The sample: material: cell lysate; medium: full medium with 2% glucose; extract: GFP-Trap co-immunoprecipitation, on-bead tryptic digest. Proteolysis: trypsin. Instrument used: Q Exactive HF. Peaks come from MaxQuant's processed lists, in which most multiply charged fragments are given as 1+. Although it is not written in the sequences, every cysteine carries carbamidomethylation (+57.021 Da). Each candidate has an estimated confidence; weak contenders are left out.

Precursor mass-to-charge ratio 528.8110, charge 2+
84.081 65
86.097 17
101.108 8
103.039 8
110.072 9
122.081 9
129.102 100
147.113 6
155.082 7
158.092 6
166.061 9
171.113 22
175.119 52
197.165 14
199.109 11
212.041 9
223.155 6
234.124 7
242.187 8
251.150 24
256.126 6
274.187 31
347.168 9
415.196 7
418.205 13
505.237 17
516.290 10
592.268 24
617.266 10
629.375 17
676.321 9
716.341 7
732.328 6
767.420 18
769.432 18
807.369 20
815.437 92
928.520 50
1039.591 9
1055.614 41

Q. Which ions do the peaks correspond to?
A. 175.119 -> y1 +R, 274.187 -> y2 +V, 516.290 -> y4 +NQ, 629.375 -> y5 +I, 815.437 -> y7 +GE, 928.520 -> y8 +L, 242.187 -> b2 +KL, 158.092 -> y1-NH3, 101.108 -> a1, 84.081 -> imm K-NH3, 86.097 -> imm L/I

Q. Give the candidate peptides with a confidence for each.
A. KLGEINQVR (confidence 99%)